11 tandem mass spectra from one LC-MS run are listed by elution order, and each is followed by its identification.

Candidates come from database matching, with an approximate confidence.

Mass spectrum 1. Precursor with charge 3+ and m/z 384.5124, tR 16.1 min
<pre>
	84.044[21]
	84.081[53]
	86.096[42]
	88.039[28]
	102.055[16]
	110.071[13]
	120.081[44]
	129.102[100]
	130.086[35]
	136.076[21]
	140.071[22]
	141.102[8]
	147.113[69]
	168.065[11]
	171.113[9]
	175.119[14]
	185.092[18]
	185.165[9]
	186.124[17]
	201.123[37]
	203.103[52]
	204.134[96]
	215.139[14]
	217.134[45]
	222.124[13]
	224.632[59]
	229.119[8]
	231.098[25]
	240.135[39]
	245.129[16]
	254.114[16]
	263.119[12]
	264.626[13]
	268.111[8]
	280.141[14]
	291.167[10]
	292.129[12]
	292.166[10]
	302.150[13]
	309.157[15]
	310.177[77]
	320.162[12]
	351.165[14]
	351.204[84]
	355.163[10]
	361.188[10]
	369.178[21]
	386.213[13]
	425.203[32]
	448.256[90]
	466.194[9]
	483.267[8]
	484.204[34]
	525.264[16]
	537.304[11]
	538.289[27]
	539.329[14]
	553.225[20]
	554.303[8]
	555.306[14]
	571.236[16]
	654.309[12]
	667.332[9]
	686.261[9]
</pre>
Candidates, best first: {"EKEDSDPFGK": 0.90}
Mods: none
Calculated mass: 1150.5142 Da
Cleavages seen: 4 of 9
Peak identities: immonium E-H2O 84.044; immonium K-NH3 84.081; immonium D 88.039; a1 102.055; immonium F 120.081; y1-H2O 129.102; y1-NH3 130.086; y1 147.113; b3-H2O²⁺ 185.092; y2-H2O 186.124; y2 204.134; y4²⁺ 224.632; b2-H2O 240.135; internal PFG 302.150; y3 351.204; b3-H2O 369.178; y4 448.256; b4-H2O 484.204; b5-H2O 571.236; b6-H2O 686.261

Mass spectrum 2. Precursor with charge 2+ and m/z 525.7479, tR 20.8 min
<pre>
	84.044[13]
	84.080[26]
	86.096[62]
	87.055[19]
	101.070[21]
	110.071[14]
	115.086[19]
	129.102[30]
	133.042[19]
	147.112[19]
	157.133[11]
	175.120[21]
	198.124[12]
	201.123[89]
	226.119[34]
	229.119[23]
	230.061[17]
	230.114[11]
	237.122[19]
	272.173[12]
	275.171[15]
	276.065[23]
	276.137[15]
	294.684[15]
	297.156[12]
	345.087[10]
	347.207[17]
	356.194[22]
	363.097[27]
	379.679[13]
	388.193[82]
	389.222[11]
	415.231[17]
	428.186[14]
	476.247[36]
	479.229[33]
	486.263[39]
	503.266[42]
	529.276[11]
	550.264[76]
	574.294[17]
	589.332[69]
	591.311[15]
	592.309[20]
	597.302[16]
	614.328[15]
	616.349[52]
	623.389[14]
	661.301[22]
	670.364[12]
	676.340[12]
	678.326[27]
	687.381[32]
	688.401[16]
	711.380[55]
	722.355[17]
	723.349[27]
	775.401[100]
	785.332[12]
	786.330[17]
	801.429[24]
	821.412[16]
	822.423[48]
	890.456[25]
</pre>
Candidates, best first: {"C(cam)DSVIEATR": 0.99}
Mods: carbamidomethylation on C1
Calculated mass: 1049.4812 Da
Cleavages seen: 7 of 8
Peak identities: immonium E-H2O 84.044; immonium L/I 86.096; a1 133.042; y1 175.120; y4-NH3²⁺ 230.114; b2 276.065; b3-H2O 345.087; y3 347.207; b3 363.097; y4 476.247; y5 589.332; y6 688.401; y8 890.456
Another precursor seems to contribute: M(ox)KLNLANPQAGM(ox)QK (3+, m/z 525.94): y1 147.112; y2 275.171; b2 276.137; b3 389.222; y4 479.229; b4 503.266; y5 550.264; b5 616.349; y6 678.326; b7 801.429

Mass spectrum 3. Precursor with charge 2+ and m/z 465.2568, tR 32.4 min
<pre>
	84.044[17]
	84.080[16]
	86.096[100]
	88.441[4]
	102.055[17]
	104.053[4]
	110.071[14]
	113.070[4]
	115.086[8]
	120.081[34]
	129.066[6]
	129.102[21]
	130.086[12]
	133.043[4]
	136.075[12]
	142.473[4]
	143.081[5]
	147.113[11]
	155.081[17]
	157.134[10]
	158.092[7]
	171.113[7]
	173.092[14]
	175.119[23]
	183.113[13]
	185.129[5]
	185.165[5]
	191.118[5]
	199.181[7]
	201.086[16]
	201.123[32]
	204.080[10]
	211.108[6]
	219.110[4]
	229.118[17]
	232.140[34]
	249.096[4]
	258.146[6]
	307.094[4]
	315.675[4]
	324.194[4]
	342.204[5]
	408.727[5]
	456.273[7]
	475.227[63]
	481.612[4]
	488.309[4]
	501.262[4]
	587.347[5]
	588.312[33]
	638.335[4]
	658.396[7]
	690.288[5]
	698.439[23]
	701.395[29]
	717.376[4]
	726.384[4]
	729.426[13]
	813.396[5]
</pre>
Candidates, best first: {"EVLLGADGR": 0.99}
Mods: none
Calculated mass: 928.4978 Da
Cleavages seen: 5 of 8
Peak identities: immonium E-H2O 84.044; immonium L/I 86.096; a1 102.055; internal GA 129.066; y1-NH3 158.092; internal LG 171.113; y1 175.119; a2 201.123; b2-H2O 211.108; b2 229.118; y2 232.140; b3-H2O 324.194; b3 342.204; y5 475.227; y6 588.312; y7 701.395

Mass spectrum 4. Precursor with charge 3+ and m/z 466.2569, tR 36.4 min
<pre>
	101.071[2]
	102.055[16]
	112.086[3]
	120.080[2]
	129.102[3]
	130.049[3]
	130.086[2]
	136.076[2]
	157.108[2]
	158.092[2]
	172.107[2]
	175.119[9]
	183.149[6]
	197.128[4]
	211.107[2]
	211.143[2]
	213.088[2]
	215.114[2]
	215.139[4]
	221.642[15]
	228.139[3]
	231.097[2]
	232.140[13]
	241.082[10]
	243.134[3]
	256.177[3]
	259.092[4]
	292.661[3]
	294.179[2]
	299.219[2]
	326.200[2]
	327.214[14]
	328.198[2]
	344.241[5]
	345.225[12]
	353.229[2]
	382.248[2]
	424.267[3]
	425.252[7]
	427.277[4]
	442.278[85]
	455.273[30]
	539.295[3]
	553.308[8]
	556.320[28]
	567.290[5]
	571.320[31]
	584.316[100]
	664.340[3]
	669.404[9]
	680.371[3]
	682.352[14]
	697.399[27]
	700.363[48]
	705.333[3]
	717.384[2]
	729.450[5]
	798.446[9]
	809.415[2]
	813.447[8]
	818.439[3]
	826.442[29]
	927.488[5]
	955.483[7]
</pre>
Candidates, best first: {"RVAQELEEPLGR": 0.99}
Mods: none
Calculated mass: 1395.7470 Da
Cleavages seen: 10 of 11
Peak identities: immonium Q 101.071; immonium E 102.055; immonium R-NH3 112.086; b2-NH3²⁺ 120.080; y1-H2O 157.108; y1-NH3 158.092; y1 175.119; internal PL-CO 183.149; internal PL 211.143; y2-NH3 215.114; internal EL-CO 215.139; y4²⁺ 221.642; b4²⁺ 228.139; internal EE-CO 231.097; y2 232.140; internal EE-H2O 241.082; internal EL 243.134; b2 256.177; internal EE 259.092; b5²⁺ 292.661; a3 299.219; b3 327.214; y3-NH3 328.198; y3 345.225; y4-H2O 424.267; y4-NH3 425.252; a4 427.277; y4 442.278; b4 455.273; y5-H2O 553.308; a5 556.320; b5-NH3 567.290; y5 571.320; b5 584.316; a6 669.404; b6-NH3 680.371; y6-H2O 682.352; b6 697.399; y6 700.363; a7 798.446; b7-NH3 809.415; y7 813.447; b7 826.442; a8 927.488; b8 955.483

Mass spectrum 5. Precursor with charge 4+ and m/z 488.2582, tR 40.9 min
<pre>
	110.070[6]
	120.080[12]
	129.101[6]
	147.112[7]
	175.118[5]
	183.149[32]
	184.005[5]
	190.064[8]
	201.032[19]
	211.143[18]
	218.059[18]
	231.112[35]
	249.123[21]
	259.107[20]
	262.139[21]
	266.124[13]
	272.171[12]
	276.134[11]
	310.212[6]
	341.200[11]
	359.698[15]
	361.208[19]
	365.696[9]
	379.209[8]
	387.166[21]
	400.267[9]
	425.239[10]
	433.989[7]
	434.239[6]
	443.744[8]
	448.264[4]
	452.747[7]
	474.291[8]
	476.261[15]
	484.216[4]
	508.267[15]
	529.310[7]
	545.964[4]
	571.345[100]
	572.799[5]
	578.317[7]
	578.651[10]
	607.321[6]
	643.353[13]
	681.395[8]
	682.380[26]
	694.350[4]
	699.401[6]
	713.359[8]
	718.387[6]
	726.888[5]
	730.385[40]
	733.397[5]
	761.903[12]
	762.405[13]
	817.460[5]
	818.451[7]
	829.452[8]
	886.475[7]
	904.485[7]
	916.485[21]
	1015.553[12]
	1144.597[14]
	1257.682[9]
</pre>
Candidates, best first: {"TFGKQAPVPHDC(cam)VAVAPR": 0.90}
Mods: carbamidomethylation on C12
Calculated mass: 1948.9942 Da
Cleavages seen: 6 of 17
Peak identities: immonium H 110.070; immonium F 120.080; y1 175.118; b2-H2O 231.112; b2 249.123; y2 272.171; b7²⁺ 365.696; b4 434.239; b7-NH3 713.359; b7 730.385; b8 829.452
Another precursor seems to contribute: GC(cam)PIAGHIEVSVSNEKPR (4+, m/z 488.25): b2 218.059; y3 400.267; y4 529.310; y5 643.353; y8 916.485; y9 1015.553; y10 1144.597; y11 1257.682

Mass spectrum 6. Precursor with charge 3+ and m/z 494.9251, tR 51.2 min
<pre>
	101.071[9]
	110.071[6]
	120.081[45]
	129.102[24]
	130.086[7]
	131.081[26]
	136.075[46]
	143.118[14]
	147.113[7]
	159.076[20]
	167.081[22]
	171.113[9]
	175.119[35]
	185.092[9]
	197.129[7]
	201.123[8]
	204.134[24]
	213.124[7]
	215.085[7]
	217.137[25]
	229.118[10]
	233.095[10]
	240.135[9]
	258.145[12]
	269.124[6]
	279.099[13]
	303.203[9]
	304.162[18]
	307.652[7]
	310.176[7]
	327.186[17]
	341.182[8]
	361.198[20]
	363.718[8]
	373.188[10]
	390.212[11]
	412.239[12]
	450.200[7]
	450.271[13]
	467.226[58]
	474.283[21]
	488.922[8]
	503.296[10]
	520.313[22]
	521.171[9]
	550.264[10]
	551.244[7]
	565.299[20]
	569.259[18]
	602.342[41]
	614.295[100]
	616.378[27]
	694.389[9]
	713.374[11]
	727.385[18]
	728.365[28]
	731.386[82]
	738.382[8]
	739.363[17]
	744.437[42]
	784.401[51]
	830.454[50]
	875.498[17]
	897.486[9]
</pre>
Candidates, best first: {"QAEKEIGLFYER": 0.99}
Mods: none
Calculated mass: 1481.7514 Da
Cleavages seen: 7 of 11
Peak identities: a1 101.071; immonium F 120.081; immonium Y 136.075; y1 175.119; y2 304.162; y4²⁺ 307.652; b6-H2O²⁺ 341.182; y3-NH3 450.200; y3 467.226; precursor-H2O³⁺ 488.922; b5-NH3 569.259; y4 614.295; y5 727.385; b7-H2O 738.382; b7-NH3 739.363; y6 784.401; y7 897.486
Another precursor seems to contribute: SAVEQLWR (2+, m/z 494.76): b2 159.076; b3 258.145; y2 361.198; y3 474.283; y4 602.342; y5 731.386; y6 830.454

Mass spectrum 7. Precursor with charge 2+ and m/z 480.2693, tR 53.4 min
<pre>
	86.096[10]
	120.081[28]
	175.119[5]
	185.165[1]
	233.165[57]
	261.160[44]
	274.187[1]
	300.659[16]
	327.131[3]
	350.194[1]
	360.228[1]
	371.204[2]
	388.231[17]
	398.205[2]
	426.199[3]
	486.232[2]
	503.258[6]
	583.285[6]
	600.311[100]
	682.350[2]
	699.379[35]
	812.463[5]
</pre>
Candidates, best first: {"FLVPDNVR": 0.99}
Mods: none
Calculated mass: 958.5236 Da
Cleavages seen: 7 of 7
Peak identities: immonium L/I 86.096; immonium F 120.081; y1 175.119; a2 233.165; b2 261.160; y2 274.187; y5²⁺ 300.659; internal PDN 327.131; y6²⁺ 350.194; b3 360.228; y3-NH3 371.204; y3 388.231; internal VPDN 426.199; y4-NH3 486.232; y4 503.258; y5-NH3 583.285; y5 600.311; y6-NH3 682.350; y6 699.379; y7 812.463

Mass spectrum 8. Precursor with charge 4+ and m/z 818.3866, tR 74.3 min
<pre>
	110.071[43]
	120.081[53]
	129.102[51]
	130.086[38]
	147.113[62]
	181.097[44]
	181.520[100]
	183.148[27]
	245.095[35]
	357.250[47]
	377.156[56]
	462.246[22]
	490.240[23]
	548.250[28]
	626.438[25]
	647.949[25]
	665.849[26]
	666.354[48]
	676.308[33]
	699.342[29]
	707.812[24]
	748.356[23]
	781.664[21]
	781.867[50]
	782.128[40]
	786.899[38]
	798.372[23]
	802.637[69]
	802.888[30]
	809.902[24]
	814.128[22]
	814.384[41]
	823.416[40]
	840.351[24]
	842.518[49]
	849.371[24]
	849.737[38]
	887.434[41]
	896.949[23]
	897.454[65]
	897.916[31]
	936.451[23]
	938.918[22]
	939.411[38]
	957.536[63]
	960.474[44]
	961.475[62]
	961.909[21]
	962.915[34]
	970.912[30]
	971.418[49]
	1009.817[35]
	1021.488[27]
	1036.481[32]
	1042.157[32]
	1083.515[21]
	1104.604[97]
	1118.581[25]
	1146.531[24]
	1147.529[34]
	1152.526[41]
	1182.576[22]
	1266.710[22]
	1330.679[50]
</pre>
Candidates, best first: {"M(ox)PGYFIKDDEEHFSNNPEFDTDRIPIK": 0.90}
Mods: oxidation on M1
Calculated mass: 3269.4975 Da
Cleavages seen: 10 of 26
Peak identities: immonium H 110.071; immonium F 120.081; y1-H2O 129.102; y1-NH3 130.086; y1 147.113; b2-CH4SO 181.097; b2 245.095; y3 357.250; b5-CH4SO 548.250; y5 626.438; y11²⁺ 665.849; precursor-NH3⁴⁺ 814.128; precursor-NH3⁴⁺+i 814.384; y14²⁺ 823.416; y7 842.518; y15²⁺ 896.949; y8 957.536; b16-H2O²⁺ 961.909; b16²⁺ 970.912; b16²⁺+i 971.418; y17-NH3²⁺ 1021.488; b26³⁺ 1042.157; y9 1104.604; y11 1330.679

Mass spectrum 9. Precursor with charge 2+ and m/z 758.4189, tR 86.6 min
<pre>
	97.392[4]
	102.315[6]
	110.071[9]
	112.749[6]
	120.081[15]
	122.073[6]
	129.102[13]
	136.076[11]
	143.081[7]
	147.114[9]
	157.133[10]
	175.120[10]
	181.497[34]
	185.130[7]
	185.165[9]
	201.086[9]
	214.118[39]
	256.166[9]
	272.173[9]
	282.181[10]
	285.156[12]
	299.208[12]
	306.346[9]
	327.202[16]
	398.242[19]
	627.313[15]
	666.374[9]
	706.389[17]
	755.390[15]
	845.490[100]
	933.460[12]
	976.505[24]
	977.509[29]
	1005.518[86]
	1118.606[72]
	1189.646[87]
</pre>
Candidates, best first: {"AAAIALC(cam)PSLLYPR": 0.99}
Mods: carbamidomethylation on C7
Calculated mass: 1514.8279 Da
Cleavages seen: 8 of 13
Peak identities: immonium Y 136.076; b2 143.081; internal AI-CO 157.133; y1 175.120; internal AI 185.130; b3 214.118; internal AAI 256.166; y2 272.173; a4 299.208; b4 327.202; b5 398.242; y7 845.490; y8 1005.518; y9 1118.606; y10 1189.646

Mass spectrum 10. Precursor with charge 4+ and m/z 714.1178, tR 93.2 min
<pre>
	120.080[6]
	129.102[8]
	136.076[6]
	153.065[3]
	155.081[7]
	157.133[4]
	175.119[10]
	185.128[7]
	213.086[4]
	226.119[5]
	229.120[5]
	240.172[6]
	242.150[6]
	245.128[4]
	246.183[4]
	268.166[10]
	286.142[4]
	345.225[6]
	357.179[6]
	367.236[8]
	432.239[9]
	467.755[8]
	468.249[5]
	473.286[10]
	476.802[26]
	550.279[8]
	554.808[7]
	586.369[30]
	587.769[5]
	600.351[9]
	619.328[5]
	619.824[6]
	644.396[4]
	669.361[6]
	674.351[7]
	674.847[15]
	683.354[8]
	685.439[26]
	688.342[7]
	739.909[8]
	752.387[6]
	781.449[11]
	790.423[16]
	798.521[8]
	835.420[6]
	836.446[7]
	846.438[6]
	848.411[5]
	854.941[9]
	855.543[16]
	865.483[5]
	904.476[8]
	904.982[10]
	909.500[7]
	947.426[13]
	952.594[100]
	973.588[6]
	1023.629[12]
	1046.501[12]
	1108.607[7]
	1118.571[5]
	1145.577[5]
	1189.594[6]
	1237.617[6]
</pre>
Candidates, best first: {"TKQETETEVVETLQEAQQHLVAWR": 0.99}
Mods: none
Calculated mass: 2852.4305 Da
Cleavages seen: 13 of 23
Peak identities: y1 175.119; b5-NH3²⁺ 286.142; y3 432.239; y9²⁺ 554.808; y10²⁺ 619.328; y10²⁺+i 619.824; y5 644.396; y11-H2O²⁺ 674.351; y11-NH3²⁺ 674.847; y11²⁺ 683.354; b12²⁺ 688.342; y12²⁺ 739.909; y6 781.449; y13²⁺ 790.423; y14-NH3²⁺ 846.438; y14²⁺ 854.941; y15²⁺ 904.476; y15²⁺+i 904.982; y7 909.500; b8 947.426; b9 1046.501; y9 1108.607; b10 1145.577

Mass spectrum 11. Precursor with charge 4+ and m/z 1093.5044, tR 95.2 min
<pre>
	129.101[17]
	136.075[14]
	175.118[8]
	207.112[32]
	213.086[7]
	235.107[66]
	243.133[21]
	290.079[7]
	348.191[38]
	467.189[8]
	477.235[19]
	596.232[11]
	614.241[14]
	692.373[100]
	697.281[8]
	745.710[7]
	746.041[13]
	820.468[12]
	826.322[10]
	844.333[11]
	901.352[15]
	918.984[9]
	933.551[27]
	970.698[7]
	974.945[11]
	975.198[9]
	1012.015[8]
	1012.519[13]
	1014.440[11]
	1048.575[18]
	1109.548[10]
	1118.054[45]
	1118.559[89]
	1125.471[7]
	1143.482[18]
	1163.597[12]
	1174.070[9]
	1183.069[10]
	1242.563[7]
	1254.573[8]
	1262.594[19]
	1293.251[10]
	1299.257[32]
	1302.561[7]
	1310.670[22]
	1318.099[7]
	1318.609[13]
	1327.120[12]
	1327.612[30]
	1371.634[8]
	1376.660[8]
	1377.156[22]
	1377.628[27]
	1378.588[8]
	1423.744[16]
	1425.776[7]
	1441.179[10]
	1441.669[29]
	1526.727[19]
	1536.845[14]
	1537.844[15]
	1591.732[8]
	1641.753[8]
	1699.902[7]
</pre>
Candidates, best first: {"AYLEPDGGGTETEGIEVEC(cam)EPDADHYLLFDDLKPGTVYR": 0.99}
Mods: carbamidomethylation on C19
Calculated mass: 4369.9849 Da
Cleavages seen: 20 of 38
Peak identities: immonium Y 136.075; y1 175.118; a2 207.112; internal PD 213.086; b2 235.107; internal LE 243.133; internal EC(cam) 290.079; b3 348.191; b4 477.235; y6 692.373; y19³⁺ 745.710; y19³⁺+i 746.041; y7 820.468; y15²⁺ 918.984; y8 933.551; y17²⁺ 1012.015; y17²⁺+i 1012.519; y9 1048.575; y19-NH3²⁺ 1109.548; y19²⁺ 1118.054; y19²⁺+i 1118.559; y10 1163.597; y20-NH3²⁺ 1174.070; y21²⁺ 1262.594; b13-H2O 1302.561; y11 1310.670; y22-H2O²⁺ 1318.099; y22-NH3²⁺ 1318.609; y22²⁺ 1327.120; y22²⁺+i 1327.612; y23²⁺ 1376.660; y23²⁺+i 1377.156; y12 1423.744; y24²⁺ 1441.179; y24²⁺+i 1441.669; y13 1536.845; y13+i 1537.844; y14 1699.902

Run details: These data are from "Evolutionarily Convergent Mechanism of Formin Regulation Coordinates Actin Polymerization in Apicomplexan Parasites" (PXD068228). Taxon: Toxoplasma gondii ME49. The study asks how formin 1 (FRM1) in Toxoplasma gondii is positioned at the parasite apex and regulated during the switch from intracellular replication to motility. Proteins bound to beads, likely co-purifying with FRM1, were identified by mass spectrometry; this revealed a complex with a protein methyltransferase. Sample conditions: strain: ME49; extract: in-gel tryptic digest. Digest: trypsin. Tandem mass spectra were obtained on Orbitrap Eclipse.